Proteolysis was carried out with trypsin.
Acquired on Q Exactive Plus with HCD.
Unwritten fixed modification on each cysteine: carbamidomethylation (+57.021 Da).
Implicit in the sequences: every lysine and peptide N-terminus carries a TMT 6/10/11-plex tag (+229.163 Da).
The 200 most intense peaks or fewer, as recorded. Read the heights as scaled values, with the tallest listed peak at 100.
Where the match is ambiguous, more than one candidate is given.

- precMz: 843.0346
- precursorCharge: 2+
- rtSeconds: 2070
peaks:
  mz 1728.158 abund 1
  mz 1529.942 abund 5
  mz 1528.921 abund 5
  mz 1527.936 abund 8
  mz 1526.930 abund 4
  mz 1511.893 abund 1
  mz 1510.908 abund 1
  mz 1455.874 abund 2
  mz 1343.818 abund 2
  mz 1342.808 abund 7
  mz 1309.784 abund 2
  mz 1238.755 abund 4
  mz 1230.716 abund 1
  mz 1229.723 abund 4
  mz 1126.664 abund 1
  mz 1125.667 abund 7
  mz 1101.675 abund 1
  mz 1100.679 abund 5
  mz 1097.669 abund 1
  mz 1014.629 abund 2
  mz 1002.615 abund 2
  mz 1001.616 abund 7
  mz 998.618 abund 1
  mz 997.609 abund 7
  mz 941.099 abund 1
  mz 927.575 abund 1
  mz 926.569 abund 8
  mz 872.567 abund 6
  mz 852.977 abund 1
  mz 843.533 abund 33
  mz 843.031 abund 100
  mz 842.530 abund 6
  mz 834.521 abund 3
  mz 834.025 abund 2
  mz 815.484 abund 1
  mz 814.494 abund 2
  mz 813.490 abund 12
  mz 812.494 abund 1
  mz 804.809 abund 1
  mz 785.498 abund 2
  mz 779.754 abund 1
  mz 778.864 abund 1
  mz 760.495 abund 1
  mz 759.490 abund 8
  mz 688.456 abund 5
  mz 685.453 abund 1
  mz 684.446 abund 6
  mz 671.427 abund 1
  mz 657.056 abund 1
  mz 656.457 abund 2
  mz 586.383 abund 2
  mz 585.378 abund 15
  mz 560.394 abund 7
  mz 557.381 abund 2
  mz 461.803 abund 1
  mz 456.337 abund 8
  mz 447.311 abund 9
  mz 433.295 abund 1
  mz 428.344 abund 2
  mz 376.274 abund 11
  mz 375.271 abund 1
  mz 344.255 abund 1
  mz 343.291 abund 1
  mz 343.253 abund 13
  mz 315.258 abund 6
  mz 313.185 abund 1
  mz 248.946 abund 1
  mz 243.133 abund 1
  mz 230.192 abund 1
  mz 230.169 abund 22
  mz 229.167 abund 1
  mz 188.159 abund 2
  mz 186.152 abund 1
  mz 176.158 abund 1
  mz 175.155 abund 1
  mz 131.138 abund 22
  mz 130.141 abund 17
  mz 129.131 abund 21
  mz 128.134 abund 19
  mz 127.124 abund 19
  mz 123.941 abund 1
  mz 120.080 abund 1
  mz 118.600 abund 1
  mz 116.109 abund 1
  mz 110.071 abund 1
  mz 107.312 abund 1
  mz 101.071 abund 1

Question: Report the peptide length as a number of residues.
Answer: 11 residues in total.

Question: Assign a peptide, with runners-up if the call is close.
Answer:
* LLEVELAQLAK: 99%

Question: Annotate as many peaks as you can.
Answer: 101.071: immonium Q, 127.124: tag reporter, 128.134: tag reporter, 129.131: tag reporter, 130.141: tag reporter, 131.138: tag reporter, 230.169: whole tag, 243.133: int(LE), 313.185: int(LAQ), 315.258: a1, 343.253: b1, 344.255: b1 13C, 376.274: y1, 428.344: a2, 447.311: y2, 456.337: b2, 557.381: a3, 560.394: y3, 585.378: b3, 586.383: b3 13C, 671.427: y4-17, 684.446: b4, 685.453: b4 13C, 688.456: y4, 759.490: y5, 760.495: y5 13C, 785.498: a5, 813.490: b5, 814.494: b5 13C, 834.025: p-18^2, 834.521: p-17^2, 843.031: p^2, 843.533: p^2 13C, 872.567: y6, 926.569: b6, 927.575: b6 13C, 997.609: b7, 998.618: b7 13C, 1001.616: y7, 1002.615: y7 13C, 1097.669: a8, 1100.679: y8, 1101.675: y8 13C, 1125.667: b8, 1126.664: b8 13C, 1229.723: y9, 1230.716: y9 13C, 1238.755: b9, 1309.784: b10, 1342.808: y10, 1343.818: y10 13C

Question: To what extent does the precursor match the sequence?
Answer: Error in ppm: +0.4 (calculated m/z 843.0343).

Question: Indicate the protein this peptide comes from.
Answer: Rho-associated protein kinase (ROCK1, A0A8V0XRE1), residues 822 to 832; number of other genes with the same peptide: 1.